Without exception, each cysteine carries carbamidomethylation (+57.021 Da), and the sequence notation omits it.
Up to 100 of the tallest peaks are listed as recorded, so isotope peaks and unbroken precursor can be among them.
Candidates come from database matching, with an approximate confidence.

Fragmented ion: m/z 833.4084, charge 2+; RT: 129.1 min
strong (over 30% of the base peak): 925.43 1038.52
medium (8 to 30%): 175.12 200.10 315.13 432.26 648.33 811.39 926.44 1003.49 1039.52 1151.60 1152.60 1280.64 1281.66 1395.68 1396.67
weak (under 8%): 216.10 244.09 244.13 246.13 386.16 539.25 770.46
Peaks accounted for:
175.12 → y1 +R
432.26 → y4 +GSL
648.33 → y6 +SE
811.39 → y7 +Y
925.43 → y8 +N
1038.52 → y9 +I
1151.60 → y10 +L
1280.64 → y11 +E
1395.68 → y12 +D
200.10 → b3 +AAG
386.16 → b5 +AD
244.09 → int GAD
315.13 → int AGAD
926.44 → y8 isotope
1039.52 → y9 isotope
1152.60 → y10 isotope
Likeliest peptide: AAGADELINYSEGSLR - 99%
Mods: none
Molecular formula: C70H112N20O27
Calculated monoisotopic mass: 1664.8006 Da
Bonds covered: 10 of 15
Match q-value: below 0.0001
Species: Pseudomonas aeruginosa
Order taken from the database: A1-G3, S11-E12, G13-L15

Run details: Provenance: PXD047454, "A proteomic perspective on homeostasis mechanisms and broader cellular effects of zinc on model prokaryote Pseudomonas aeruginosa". The sample analysed here came from Pseudomonas aeruginosa PAO1. Conditions of this sample: material: cells; medium: M9 minimal medium; time: 16 h (mid-log phase). Protease: trypsin. MS/MS acquired on Q Exactive.